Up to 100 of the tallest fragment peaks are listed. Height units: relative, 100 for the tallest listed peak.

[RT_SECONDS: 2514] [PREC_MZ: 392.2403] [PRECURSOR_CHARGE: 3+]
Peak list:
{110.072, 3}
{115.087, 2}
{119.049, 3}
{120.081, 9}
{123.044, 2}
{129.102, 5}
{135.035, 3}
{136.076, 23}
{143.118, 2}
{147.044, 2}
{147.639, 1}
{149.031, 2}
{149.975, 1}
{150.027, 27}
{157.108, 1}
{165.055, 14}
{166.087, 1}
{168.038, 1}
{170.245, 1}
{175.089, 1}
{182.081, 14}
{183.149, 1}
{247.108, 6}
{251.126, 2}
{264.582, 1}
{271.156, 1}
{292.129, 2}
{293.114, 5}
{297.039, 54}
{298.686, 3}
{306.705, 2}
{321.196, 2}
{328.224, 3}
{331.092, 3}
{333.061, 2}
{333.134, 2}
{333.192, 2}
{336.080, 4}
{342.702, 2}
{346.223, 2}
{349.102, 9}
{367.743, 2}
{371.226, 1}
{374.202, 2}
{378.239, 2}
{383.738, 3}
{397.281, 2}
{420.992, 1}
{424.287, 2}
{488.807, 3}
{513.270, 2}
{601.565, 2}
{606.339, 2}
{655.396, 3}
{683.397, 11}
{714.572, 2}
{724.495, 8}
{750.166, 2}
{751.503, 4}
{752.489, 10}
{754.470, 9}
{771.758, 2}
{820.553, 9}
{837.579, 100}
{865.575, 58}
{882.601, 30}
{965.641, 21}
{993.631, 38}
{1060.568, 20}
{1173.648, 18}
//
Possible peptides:
1. RKRLTPLQY (confidence 0.98)
Mods: none | Theoretical neutral mass: 1173.6982 Da | Bonds covered: 4 of 8 | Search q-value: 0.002
Peak labels:
* 182.081 = y1
* 328.224 = b5^2
* 752.489 = b6
* 865.575 = b7
* 993.631 = b8
* 292.129 = y2-H2O
* 293.114 = y2-NH3
* 367.743 = b6-H2O^2
* 424.287 = b7-H2O^2
* 488.807 = b8-NH3^2
* 724.495 = a6
* 837.579 = a7
* 965.641 = a8
* 136.076 = imm(Y)

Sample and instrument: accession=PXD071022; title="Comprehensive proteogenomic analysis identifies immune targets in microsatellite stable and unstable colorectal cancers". Taxonomy: Homo sapiens. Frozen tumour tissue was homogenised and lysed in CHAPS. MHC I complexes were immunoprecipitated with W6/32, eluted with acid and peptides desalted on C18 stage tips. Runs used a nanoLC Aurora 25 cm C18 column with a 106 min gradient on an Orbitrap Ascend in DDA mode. Sample details: material: primary tumor tissue (colon); clinical group: colorectal adenocarcinoma; extract: HLA class I peptides (W6/32 immunoprecipitation). Enzyme field: none; sample not digested. What were the spectra measured on? Orbitrap Ascend.